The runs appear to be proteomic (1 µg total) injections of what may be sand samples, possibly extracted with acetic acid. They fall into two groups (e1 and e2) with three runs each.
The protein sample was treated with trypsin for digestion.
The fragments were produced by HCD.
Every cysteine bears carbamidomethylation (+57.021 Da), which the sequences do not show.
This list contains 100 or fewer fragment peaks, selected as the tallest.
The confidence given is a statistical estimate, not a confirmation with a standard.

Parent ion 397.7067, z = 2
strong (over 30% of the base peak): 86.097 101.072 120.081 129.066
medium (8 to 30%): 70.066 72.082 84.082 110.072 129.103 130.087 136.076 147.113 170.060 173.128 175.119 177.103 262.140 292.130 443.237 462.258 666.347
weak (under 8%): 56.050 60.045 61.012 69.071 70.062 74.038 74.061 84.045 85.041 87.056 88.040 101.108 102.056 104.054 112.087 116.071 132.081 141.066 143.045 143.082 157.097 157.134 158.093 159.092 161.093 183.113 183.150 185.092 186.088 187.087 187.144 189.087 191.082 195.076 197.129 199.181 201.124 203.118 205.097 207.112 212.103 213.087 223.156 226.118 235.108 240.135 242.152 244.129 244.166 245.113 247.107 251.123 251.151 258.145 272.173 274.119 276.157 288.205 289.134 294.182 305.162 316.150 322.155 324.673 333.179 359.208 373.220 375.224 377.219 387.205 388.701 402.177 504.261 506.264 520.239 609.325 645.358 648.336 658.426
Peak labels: 147.113 (y1 +K), 262.140 (y2 +D), 375.224 (y3 +I), 462.258 (y4 +S), 609.325 (y5 +F), 666.347 (y6 +G), 129.066 (b2 +GA), 186.088 (b3 +G), 129.103 (y1-H2O), 130.087 (y1-NH3), 244.129 (y2-H2O), 245.113 (y2-NH3), 648.336 (y6-H2O), 324.673 (y6-H2O^2), 402.177 (b5-H2O), 101.072 (a2), 158.093 (a3), 388.701 (prec-H2O^2), 173.128 (internal-SI-CO), 177.103 (internal-GF-CO), 183.113 (internal-SI-H2O), 201.124 (internal-SI), 205.097 (internal-GF), 207.112 (internal-FS-CO), 235.108 (internal-FS), 274.119 (internal-GFS-H2O), 292.130 (internal-GFS), 316.150 (internal-SID), 60.045 (immonium S), 84.082 (immonium K-NH3), 86.097 (immonium L/I), 88.040 (immonium D), 101.108 (immonium K), 120.081 (immonium F)
Shortlist: {"GAGFSIDK": "secure"}
Formula: C35H55N9O12 | Precursor mass error: +2.3 ppm | Intensity explained: 69% | Measured neutral mass: 793.399 Da